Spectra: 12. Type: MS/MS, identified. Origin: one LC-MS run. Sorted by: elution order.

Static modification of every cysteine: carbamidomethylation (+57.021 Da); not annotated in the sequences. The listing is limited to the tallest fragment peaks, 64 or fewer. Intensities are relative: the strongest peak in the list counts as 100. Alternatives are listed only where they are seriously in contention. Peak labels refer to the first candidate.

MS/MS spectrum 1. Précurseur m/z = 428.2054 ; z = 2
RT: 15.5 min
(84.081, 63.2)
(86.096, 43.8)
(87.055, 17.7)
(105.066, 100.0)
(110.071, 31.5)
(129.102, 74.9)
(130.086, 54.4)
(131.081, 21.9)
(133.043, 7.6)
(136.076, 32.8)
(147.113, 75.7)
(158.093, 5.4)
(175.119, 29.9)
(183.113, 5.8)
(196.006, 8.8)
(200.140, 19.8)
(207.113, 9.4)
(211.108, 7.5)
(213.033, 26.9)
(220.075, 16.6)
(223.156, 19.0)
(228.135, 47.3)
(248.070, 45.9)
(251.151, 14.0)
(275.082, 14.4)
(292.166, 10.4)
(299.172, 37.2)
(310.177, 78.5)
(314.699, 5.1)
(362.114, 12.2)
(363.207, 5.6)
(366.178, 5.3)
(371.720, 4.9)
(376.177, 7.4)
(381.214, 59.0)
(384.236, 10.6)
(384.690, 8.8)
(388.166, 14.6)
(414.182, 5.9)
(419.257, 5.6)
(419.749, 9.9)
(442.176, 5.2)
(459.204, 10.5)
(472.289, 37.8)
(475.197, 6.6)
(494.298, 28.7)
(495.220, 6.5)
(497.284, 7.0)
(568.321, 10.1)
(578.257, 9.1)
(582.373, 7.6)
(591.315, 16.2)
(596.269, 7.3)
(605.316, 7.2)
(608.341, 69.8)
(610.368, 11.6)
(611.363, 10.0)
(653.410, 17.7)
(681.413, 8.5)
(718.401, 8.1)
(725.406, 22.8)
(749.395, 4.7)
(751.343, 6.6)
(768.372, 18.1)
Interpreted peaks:
147.113: y1
310.177: y2
381.214: y3
494.298: y4
608.341: y5
768.372: y6
384.690: y6++
248.070: b2
362.114: b3
475.197: b4
129.102: y1-H2O
130.086: y1-NH3
292.166: y2-H2O
591.315: y5-NH3
751.343: y6-NH3
376.177: y6-NH3++
220.075: a2
200.140: int(NL-CO)
228.135: int(NL)
275.082: int(CN)
299.172: int(NLA)
388.166: int(CNL)
459.204: int(CNLA)
84.081: Imm-K-NH3
86.096: Imm-L/I
87.055: Imm-N
133.043: Imm-C(cam)
136.076: Imm-Y
First choice: SCNLAYK
Estimated confidence: confident
Another precursor seems to contribute: HIDETLK (2+), giving b2 251.151, b3 366.178, b4 495.220, b5 596.269, y5 605.316, y6 718.401

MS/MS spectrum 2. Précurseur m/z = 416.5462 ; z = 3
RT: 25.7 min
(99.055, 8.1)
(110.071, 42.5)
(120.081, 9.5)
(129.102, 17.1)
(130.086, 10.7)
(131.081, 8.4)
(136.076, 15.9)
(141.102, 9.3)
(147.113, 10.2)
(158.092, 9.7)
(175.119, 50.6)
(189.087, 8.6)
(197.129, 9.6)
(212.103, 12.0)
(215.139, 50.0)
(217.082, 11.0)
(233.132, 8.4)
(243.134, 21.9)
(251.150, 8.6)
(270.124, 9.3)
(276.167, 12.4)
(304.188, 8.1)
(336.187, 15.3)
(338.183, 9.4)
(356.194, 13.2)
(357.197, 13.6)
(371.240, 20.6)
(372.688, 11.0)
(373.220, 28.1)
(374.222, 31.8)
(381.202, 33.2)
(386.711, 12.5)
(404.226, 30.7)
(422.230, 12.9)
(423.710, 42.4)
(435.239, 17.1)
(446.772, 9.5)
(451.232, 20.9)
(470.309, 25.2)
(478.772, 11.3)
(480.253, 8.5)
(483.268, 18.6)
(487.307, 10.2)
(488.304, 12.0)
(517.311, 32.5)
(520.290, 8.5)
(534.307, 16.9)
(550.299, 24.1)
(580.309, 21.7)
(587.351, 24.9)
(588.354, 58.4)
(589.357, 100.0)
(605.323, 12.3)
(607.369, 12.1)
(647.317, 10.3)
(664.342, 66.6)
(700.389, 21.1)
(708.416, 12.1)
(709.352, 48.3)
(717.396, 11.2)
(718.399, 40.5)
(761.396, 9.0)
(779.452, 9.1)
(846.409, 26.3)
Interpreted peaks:
175.119: y1
435.239: y3
534.307: y4
336.187: y5++
386.711: y6++
422.230: y7++
478.772: y8++
158.092: y1-NH3
371.240: y3-CH4SO
470.309: y4-CH4SO
607.369: y5-CH4SO
304.188: y5-CH4SO++
708.416: y6-CH4SO
779.452: y7-CH4SO
446.772: y8-CH4SO++
110.071: Imm-H
First choice: GSM[Oxidation]LATHVLM[Oxidation]R
Estimated confidence: probable

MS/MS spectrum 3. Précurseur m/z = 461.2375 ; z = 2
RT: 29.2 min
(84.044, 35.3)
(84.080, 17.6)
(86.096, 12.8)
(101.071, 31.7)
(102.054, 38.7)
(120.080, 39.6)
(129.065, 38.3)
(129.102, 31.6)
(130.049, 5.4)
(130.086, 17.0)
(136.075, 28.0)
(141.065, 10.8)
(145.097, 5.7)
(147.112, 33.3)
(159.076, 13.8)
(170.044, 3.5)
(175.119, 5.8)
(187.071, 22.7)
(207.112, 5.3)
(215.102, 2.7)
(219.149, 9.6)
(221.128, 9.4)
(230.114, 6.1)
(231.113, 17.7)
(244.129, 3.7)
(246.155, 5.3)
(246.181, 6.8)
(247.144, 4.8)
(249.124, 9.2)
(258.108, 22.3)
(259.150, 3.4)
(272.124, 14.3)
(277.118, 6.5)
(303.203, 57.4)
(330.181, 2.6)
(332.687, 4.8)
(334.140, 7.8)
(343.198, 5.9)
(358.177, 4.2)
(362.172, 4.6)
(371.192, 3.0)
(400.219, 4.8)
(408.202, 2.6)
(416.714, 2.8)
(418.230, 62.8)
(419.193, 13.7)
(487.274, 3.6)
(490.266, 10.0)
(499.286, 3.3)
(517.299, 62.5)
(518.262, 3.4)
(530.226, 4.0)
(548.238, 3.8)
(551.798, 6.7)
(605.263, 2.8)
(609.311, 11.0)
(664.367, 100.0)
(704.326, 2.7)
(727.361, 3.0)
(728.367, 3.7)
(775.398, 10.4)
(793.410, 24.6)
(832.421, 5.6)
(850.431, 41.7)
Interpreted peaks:
147.112: y1
246.181: y2
303.203: y3
418.230: y4
517.299: y5
259.150: y5++
664.367: y6
332.687: y6++
793.410: y7
850.431: y8
129.065: b2
258.108: b3
129.102: y1-H2O
130.086: y1-NH3
400.219: y4-H2O
499.286: y5-H2O
775.398: y7-H2O
832.421: y8-H2O
416.714: y8-H2O++
101.071: a2
230.114: a3
159.076: int(GE-CO)
187.071: int(GE)
215.102: int(VD)
219.149: int(FV-CO)
247.144: int(FV)
249.124: int(EF-CO)
272.124: int(VDG)
277.118: int(EF)
334.140: int(GEF)
362.172: int(FVD)
371.192: int(VDGV)
419.193: int(FVDG)
84.044: Imm-E-H2O
84.080: Imm-K-NH3
102.054: Imm-E
120.080: Imm-F
First choice: AGEFVDGVK
Estimated confidence: confident

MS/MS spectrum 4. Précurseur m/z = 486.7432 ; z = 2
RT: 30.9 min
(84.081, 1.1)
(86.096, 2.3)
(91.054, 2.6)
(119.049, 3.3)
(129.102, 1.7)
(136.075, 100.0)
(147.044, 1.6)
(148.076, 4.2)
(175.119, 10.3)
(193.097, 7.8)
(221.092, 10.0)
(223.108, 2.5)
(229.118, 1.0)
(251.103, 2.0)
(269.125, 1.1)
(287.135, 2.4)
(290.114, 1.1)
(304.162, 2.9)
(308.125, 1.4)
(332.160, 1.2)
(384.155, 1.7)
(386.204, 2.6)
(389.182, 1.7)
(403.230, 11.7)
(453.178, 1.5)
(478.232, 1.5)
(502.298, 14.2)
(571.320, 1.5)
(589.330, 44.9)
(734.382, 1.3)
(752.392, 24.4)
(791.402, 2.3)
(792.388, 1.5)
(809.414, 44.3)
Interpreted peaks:
175.119: y1
304.162: y2
403.230: y3
502.298: y4
589.330: y5
752.392: y6
809.414: y7
221.092: b2
384.155: b3
287.135: y2-NH3
386.204: y3-NH3
571.320: y5-H2O
734.382: y6-H2O
791.402: y7-H2O
792.388: y7-NH3
453.178: b4-H2O
193.097: a2
478.232: prec-NH3++
223.108: int(YS-CO)
229.118: int(VE)
251.103: int(YS)
290.114: int(GYS-H2O)
308.125: int(GYS)
136.075: Imm-Y
First choice: YGYSVVER
Estimated confidence: confident

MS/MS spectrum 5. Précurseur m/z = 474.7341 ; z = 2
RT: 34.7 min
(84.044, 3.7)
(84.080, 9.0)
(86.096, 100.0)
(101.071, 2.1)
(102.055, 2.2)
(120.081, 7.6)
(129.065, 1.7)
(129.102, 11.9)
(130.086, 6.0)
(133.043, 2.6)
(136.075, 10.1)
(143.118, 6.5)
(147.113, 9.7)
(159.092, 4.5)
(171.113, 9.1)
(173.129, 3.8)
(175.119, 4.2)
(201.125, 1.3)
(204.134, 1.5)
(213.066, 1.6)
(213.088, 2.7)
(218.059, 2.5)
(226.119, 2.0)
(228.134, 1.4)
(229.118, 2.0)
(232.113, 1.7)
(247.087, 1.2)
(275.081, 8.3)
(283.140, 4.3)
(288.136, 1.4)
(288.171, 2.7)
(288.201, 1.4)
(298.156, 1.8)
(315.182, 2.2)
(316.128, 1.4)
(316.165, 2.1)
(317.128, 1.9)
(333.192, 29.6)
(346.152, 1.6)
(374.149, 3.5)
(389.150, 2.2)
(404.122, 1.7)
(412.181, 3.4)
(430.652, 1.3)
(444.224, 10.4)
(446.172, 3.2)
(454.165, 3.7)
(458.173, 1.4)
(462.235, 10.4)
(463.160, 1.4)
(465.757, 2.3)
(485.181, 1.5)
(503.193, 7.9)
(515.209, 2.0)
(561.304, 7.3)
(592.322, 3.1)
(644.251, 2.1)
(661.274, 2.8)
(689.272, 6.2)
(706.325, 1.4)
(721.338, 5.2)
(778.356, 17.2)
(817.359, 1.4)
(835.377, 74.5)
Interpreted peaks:
147.113: y1
333.192: y2
462.235: y3
561.304: y4
721.338: y5
778.356: y6
835.377: y7
171.113: b2
228.134: b3
129.102: y1-H2O
130.086: y1-NH3
315.182: y2-H2O
316.165: y2-NH3
444.224: y3-H2O
817.359: y7-H2O
143.118: a2
201.125: int(VE-CO)
218.059: int(GC)
229.118: int(VE)
275.081: int(GGC)
288.136: int(EW-CO)
316.128: int(EW)
317.128: int(GCV)
374.149: int(GGCV)
389.150: int(CVE)
446.172: int(GCVE)
84.044: Imm-E-H2O
84.080: Imm-K-NH3
86.096: Imm-L/I
102.055: Imm-E
133.043: Imm-C(cam)
159.092: Imm-W
First choice: IGGCVEWK
Estimated confidence: confident

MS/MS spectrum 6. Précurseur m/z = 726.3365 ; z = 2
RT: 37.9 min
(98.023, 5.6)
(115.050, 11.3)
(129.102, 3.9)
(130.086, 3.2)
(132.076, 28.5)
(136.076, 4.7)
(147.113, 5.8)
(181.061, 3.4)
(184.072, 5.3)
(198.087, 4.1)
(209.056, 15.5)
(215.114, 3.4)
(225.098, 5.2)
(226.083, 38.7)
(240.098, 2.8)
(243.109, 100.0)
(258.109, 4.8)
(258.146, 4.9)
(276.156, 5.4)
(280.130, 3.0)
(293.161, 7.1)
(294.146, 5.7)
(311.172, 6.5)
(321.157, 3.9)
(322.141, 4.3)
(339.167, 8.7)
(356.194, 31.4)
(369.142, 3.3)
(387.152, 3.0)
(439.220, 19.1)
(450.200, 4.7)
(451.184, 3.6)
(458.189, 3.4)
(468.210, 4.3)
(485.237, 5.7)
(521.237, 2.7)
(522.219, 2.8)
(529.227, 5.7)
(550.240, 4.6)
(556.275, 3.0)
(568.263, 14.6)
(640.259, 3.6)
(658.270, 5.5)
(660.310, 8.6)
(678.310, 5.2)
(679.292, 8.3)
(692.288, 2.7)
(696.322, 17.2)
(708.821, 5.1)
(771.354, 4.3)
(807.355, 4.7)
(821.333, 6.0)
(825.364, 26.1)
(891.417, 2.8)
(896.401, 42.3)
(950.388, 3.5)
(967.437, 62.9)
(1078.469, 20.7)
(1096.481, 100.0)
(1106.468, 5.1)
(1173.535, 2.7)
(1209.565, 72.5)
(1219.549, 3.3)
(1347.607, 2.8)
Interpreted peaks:
147.113: y1
276.156: y2
439.220: y3
568.263: y4
696.322: y5
825.364: y6
896.401: y7
967.437: y8
1096.481: y9
1209.565: y10
243.109: b2
356.194: b3
485.237: b4
556.275: b5
129.102: y1-H2O
130.086: y1-NH3
258.146: y2-H2O
678.310: y5-H2O
679.292: y5-NH3
807.355: y6-H2O
1078.469: y9-H2O
660.310: y11-H2O++
225.098: b2-H2O
226.083: b2-NH3
339.167: b3-NH3
468.210: b4-NH3
215.114: a2
240.098: int(EQ-H2O)
258.109: int(EQ)
369.142: int(EQE-H2O)
387.152: int(EQE)
458.189: int(AEQE)
136.076: Imm-Y
First choice: NQIEAAEQEYEK
Estimated confidence: confident

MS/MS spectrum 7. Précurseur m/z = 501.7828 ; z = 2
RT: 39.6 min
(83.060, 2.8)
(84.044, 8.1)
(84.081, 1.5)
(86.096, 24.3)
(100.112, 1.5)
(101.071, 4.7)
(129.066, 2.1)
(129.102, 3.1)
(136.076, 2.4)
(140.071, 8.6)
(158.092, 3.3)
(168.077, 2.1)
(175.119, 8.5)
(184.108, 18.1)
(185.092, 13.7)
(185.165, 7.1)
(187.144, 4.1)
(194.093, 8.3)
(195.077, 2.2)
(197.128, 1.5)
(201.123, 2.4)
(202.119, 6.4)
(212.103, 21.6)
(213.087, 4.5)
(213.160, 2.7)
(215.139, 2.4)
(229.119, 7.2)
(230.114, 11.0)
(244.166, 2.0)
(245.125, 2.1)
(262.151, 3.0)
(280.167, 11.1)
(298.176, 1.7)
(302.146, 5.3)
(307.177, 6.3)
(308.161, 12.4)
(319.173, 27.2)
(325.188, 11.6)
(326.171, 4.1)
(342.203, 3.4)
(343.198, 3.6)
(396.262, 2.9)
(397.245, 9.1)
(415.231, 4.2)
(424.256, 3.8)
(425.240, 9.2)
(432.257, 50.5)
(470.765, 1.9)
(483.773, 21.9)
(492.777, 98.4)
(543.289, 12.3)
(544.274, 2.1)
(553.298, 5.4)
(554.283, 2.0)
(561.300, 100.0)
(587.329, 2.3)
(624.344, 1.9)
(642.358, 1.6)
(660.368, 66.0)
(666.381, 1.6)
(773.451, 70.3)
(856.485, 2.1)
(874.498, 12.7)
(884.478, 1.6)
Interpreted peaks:
175.119: y1
262.151: y2
319.173: y3
432.257: y4
561.300: y5
660.368: y6
773.451: y7
874.498: y8
230.114: b2
343.198: b3
158.092: y1-NH3
245.125: y2-NH3
302.146: y3-NH3
415.231: y4-NH3
543.289: y5-H2O
544.274: y5-NH3
642.358: y6-H2O
856.485: y8-H2O
212.103: b2-H2O
213.087: b2-NH3
325.188: b3-H2O
326.171: b3-NH3
424.256: b4-H2O
425.240: b4-NH3
553.298: b5-H2O
554.283: b5-NH3
666.381: b6-H2O
101.071: a1
202.119: a2
492.777: prec-H2O++
185.165: int(LV-CO)
187.144: int(TL-CO)
197.128: int(TL-H2O)
201.123: int(VE-CO)
213.160: int(LV)
215.139: int(TL)
229.119: int(VE)
342.203: int(LVE)
84.044: Imm-E-H2O
86.096: Imm-L/I
First choice: QTLVELGSR
Estimated confidence: confident

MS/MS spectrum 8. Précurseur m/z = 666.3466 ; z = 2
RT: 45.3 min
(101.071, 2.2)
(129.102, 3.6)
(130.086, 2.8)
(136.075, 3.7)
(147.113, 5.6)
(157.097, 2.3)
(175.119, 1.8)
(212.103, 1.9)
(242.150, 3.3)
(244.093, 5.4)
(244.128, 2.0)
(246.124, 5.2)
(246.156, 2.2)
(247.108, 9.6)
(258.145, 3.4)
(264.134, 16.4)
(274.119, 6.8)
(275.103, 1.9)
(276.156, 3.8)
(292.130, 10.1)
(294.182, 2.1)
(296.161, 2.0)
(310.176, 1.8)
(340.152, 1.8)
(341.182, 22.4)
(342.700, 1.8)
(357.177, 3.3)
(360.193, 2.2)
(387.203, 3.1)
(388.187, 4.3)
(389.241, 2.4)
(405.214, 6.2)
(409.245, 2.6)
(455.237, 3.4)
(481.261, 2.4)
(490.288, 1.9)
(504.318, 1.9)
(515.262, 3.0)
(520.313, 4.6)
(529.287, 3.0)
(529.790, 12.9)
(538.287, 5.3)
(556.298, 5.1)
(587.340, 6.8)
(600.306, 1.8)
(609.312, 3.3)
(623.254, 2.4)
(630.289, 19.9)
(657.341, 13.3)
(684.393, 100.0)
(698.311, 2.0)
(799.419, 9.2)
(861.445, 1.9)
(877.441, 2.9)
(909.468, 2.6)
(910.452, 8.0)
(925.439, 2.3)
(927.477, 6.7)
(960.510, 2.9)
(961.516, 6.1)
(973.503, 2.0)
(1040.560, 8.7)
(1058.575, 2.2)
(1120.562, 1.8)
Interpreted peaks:
147.113: y1
276.156: y2
389.241: y3
490.288: y4
587.340: y5
684.393: y6
342.700: y6++
799.419: y7
927.477: y8
1040.560: y9
292.130: b2
405.214: b3
129.102: y1-H2O
130.086: y1-NH3
258.145: y2-H2O
909.468: y8-H2O
910.452: y8-NH3
455.237: y8-H2O++
274.119: b2-H2O
275.103: b2-NH3
387.203: b3-H2O
388.187: b3-NH3
515.262: b4-H2O
630.289: b5-H2O
925.439: b8-H2O
101.071: a1
264.134: a2
657.341: prec-H2O++
242.150: int(IQ)
244.093: int(QD)
296.161: int(PPT)
357.177: int(IQD)
409.245: int(PPTI)
538.287: int(PPTIE)
136.075: Imm-Y
First choice: QYIQDPPTIEK
Estimated confidence: confident

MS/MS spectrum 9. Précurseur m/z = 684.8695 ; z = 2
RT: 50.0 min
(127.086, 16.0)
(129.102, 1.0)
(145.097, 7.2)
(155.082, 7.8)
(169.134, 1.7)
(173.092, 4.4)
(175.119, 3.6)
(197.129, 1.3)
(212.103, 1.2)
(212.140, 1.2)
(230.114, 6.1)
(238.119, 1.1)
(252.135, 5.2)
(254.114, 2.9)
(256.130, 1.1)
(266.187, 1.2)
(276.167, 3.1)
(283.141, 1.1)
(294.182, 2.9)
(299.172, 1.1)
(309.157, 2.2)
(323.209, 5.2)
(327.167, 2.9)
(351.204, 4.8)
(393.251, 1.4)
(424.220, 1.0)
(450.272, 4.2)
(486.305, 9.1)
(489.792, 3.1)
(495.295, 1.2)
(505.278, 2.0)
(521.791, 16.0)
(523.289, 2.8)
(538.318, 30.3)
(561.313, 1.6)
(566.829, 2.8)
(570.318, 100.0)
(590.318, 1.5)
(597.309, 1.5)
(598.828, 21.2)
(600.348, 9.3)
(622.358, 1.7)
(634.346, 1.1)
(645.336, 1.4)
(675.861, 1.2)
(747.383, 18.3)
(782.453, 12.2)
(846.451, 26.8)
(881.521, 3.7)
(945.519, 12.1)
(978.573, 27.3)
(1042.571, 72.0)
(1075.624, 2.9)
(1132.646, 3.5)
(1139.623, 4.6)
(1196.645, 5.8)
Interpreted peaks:
175.119: y1
276.167: y2
486.305: y4
600.348: y5
747.383: y6
846.451: y7
945.519: y8
1042.571: y9
521.791: y9++
1139.623: y10
570.318: y10++
1196.645: y11
598.828: y11++
634.346: y12++
173.092: b2
230.114: b3
327.167: b4
424.220: b5
523.289: b6
622.358: b7
782.453: y7-CH4SO
881.521: y8-CH4SO
978.573: y9-CH4SO
489.792: y9-CH4SO++
1075.624: y10-CH4SO
538.318: y10-CH4SO++
561.313: y10-H2O++
1132.646: y11-CH4SO
566.829: y11-CH4SO++
590.318: y11-NH3++
155.082: b2-H2O
212.103: b3-H2O
309.157: b4-H2O
505.278: b6-H2O
145.097: a2
299.172: a4
495.295: a6
675.861: prec-H2O++
169.134: int(PV-CO)
197.129: int(PV)
252.135: int(GPP)
294.182: int(PPV)
351.204: int(GPPV)
393.251: int(PPVV)
First choice: TAGPPVVM[Oxidation]NPITR
Estimated confidence: confident

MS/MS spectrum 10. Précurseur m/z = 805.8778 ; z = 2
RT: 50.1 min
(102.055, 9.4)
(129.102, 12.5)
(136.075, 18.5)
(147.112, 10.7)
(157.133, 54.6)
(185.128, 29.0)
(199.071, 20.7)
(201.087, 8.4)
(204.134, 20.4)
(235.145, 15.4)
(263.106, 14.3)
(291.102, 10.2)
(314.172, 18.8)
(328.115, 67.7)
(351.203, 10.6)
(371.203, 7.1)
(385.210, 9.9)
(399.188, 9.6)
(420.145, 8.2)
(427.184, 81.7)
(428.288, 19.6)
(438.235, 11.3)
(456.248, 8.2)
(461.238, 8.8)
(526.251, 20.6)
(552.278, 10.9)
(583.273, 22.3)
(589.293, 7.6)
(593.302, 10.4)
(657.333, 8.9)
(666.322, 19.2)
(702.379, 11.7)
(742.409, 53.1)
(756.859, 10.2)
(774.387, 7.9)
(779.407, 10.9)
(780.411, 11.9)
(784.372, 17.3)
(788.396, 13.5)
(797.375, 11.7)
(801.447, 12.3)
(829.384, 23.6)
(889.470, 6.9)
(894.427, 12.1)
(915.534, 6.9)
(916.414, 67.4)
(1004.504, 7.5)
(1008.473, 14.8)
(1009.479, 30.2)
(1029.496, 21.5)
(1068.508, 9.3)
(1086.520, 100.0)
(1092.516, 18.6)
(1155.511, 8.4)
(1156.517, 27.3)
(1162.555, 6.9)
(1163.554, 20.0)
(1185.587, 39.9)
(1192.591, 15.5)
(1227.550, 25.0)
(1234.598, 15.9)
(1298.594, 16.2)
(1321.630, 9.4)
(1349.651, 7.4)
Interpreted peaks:
147.112: y1
204.134: y2
351.203: y3
438.235: y4
552.278: y5
666.322: y6
779.407: y7
894.427: y8
1008.473: y9
1155.511: y10
185.128: b2
314.172: b3
385.210: b4
456.248: b5
129.102: y1-H2O
1162.555: y11-CH4SO
157.133: a2
102.055: Imm-E
First choice: ALEAAM[Oxidation]NDINNSFGK
Estimated confidence: confident

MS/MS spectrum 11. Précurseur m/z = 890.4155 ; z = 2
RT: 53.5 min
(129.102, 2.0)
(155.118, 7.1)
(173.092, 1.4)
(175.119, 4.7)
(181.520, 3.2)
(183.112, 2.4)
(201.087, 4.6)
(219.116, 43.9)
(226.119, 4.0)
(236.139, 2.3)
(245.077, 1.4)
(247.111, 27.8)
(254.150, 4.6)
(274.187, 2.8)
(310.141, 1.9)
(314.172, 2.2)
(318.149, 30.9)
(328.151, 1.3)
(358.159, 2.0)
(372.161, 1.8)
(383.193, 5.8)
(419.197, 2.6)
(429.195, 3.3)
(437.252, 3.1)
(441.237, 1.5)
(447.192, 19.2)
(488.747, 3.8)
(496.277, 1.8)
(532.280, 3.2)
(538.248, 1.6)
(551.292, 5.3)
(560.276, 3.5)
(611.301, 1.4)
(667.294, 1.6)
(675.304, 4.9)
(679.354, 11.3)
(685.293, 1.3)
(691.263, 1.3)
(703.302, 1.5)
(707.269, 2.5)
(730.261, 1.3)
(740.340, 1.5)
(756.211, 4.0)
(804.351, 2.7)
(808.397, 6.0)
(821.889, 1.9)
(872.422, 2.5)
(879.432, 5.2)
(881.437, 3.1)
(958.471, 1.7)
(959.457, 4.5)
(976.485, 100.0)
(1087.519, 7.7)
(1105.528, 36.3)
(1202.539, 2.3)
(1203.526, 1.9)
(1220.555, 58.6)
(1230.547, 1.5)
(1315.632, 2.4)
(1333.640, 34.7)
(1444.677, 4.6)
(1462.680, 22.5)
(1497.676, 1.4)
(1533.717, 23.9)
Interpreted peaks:
175.119: y1
274.187: y2
437.252: y3
551.292: y4
679.354: y5
808.397: y6
879.432: y7
976.485: y8
488.747: y8++
1105.528: y9
1220.555: y10
1333.640: y11
1462.680: y12
1533.717: y13
247.111: b2
318.149: b3
447.192: b4
560.276: b5
675.304: b6
804.351: b7
958.471: y8-H2O
959.457: y8-NH3
1087.519: y9-H2O
1202.539: y10-H2O
1203.526: y10-NH3
1315.632: y11-H2O
1444.677: y12-H2O
183.112: b2-CH4SO
254.150: b3-CH4SO
383.193: b4-CH4SO
496.277: b5-CH4SO
611.301: b6-CH4SO
219.116: a2
419.197: a4
532.280: a5
173.092: int(AE-CO)
201.087: int(AE)
245.077: int(DE)
314.172: int(AEL)
358.159: int(ELD)
429.195: int(AELD)
703.302: int(PAEQNY)
First choice: M[Oxidation]VAELDEPAEQNYVR
Estimated confidence: confident

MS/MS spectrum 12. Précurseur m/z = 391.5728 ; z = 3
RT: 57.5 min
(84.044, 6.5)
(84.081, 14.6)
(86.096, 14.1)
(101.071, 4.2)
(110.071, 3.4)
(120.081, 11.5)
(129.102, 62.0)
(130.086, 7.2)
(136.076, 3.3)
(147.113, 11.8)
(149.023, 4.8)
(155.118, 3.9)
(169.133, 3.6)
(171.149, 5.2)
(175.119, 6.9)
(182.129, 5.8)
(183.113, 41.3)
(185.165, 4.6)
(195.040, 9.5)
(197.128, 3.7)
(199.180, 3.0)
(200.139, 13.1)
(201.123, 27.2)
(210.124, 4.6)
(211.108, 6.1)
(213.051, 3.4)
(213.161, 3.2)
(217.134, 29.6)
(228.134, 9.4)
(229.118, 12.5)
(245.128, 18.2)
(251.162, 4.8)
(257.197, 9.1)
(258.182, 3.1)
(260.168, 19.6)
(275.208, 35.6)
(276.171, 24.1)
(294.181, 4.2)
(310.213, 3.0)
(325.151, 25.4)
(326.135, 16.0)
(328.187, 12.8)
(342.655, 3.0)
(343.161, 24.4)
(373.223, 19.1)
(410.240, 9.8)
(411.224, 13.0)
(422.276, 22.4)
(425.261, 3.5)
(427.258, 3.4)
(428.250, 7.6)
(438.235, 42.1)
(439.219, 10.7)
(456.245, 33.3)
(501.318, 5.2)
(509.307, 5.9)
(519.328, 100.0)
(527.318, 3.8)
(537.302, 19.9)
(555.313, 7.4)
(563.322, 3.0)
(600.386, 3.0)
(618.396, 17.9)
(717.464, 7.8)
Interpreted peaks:
147.113: y1
275.208: y2
422.276: y3
519.328: y4
260.168: y4++
618.396: y5
717.464: y6
228.134: b2
343.161: b3
456.245: b4
555.313: b5
129.102: y1-H2O
130.086: y1-NH3
257.197: y2-H2O
258.182: y2-NH3
501.318: y4-H2O
210.124: b2-H2O
211.108: b2-NH3
325.151: b3-H2O
326.135: b3-NH3
438.235: b4-H2O
439.219: b4-NH3
537.302: b5-H2O
101.071: a1
200.139: a2
428.250: a4
527.318: a5
169.133: int(VP-CO)
185.165: int(LV-CO)
197.128: int(VP)
201.123: int(DL-CO)
213.161: int(LV)
217.134: int(PF-CO)
229.118: int(DL)
245.128: int(PF)
276.171: int(FK)
328.187: int(VDL)
373.223: int(PFK)
427.258: int(VDLV)
84.044: Imm-Q-NH3
84.081: Imm-K-NH3
86.096: Imm-L/I
120.081: Imm-F
First choice: QVDLVVPFKK
Estimated confidence: confident

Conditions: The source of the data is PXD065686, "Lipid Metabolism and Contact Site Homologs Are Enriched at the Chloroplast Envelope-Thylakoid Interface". The material is from Lathyrus oleraceus. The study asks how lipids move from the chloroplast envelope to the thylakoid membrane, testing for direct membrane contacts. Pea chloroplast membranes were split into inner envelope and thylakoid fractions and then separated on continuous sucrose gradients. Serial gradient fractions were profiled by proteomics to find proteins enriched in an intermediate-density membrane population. The protease used was trypsin. Spectrometer: Orbitrap Eclipse.